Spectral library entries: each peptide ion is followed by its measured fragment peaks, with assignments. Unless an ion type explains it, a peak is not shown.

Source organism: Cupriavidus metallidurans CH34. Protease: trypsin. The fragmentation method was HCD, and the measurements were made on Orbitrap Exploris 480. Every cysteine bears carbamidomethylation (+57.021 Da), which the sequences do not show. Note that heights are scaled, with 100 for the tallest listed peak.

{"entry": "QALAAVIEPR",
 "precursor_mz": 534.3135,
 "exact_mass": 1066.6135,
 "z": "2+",
 "mz": [868.53,755.44,684.41,613.37,514.30,367.20,313.19,296.16,272.17,255.14,200.10,182.09,175.12,172.11],
 "RelativeIntensity": [59,80,66,46,38,32,23,44,100,34,37,43,74,36],
 "assignment": ["y8","y7","y6","y5","y4","b4-NH3","b3","b3-NH3","y2","y2-NH3","b2","b2-H2O","y1","a2"]}
Confidence: 99%

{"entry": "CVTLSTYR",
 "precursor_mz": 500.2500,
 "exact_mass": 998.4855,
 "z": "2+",
 "mz": [740.39,639.34,526.26,260.11,232.11,175.12,136.08,133.04],
 "RelativeIntensity": [78,21,23,13,100,30,12,21],
 "assignment": ["y6","y5","y4","b2","a2","y1","imm. Y","a1"]}
Confidence: 99%

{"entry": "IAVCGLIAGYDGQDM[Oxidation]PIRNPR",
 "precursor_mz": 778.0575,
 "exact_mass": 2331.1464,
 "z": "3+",
 "mz": [1024.98,992.99,945.47,944.98,913.47,912.97,860.42,859.92,827.92,803.37,771.38,767.86,735.86,600.30,568.30,501.25,450.25,444.23,418.25,331.14,317.13,284.19,272.17,185.13,175.12],
 "RelativeIntensity": [23,58,37,24,62,48,33,26,53,48,72,22,37,39,66,14,15,15,23,59,16,18,14,100,33],
 "assignment": ["y18 2+","y18-CH4SO 2+","y17 2+ iso1","y17 2+","y17-CH4SO 2+ iso1","y17-CH4SO 2+","y15 2+ iso1","y15 2+","y15-CH4SO 2+","y14 2+","y14-CH4SO 2+","y13 2+","y13-CH4SO 2+","y10 2+","y10-CH4SO 2+","b5","y7 2+","b4","y7-CH4SO 2+","internal-AVC","internal-VCG","b3","y2","b2","y1"]}
Confidence: 99%